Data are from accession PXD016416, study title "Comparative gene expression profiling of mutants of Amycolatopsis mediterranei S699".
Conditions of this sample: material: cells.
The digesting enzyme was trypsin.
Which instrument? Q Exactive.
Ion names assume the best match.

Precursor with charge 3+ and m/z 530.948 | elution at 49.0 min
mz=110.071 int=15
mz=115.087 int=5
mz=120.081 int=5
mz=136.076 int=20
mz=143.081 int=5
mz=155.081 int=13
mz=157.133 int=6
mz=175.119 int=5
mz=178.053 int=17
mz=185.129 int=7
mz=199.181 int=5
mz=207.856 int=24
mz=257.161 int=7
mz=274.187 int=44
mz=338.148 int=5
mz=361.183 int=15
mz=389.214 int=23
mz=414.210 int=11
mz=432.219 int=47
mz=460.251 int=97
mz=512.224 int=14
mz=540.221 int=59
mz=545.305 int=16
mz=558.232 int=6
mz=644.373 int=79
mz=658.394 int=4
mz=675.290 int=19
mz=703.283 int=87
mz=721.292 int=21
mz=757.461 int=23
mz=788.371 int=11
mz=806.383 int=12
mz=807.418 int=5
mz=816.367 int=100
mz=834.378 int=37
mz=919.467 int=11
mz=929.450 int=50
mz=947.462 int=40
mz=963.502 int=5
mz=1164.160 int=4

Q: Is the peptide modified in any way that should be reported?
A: No reportable modification.

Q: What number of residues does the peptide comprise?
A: A total of 14 residues.

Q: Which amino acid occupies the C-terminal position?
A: Valine, V.

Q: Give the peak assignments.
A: y2 (274.187), y3 (389.214), y4 (460.251), y6 (644.373), y7 (757.461), b5 (558.232), b6 (721.292), b7 (834.378), b8 (947.462), y2-NH3 (257.161), b5-H2O (540.221), b6-H2O (703.283), b7-H2O (816.367), b8-H2O (929.450), a7 (806.383), a8 (919.467), internal AA-CO (115.087), internal AA (143.081), internal IA-CO (157.133), internal IA (185.129), internal HYL (414.210), imm H (110.071), imm F (120.081), imm Y (136.076)

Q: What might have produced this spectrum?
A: EGSFHYLLIAADRV (firm)

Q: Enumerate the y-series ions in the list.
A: y2, y3, y4, y6 and y7.

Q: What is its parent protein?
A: Methyltransferase (RAM_16485, A0A9R0NWE2), residues 270 to 283.

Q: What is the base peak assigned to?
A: You are looking at b7-H2O at m/z 816.367, which corresponds to the first 7 residues (EGSFHYL), charge 1+ after loss of water.

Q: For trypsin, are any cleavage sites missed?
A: The sequence shows 1: after R13.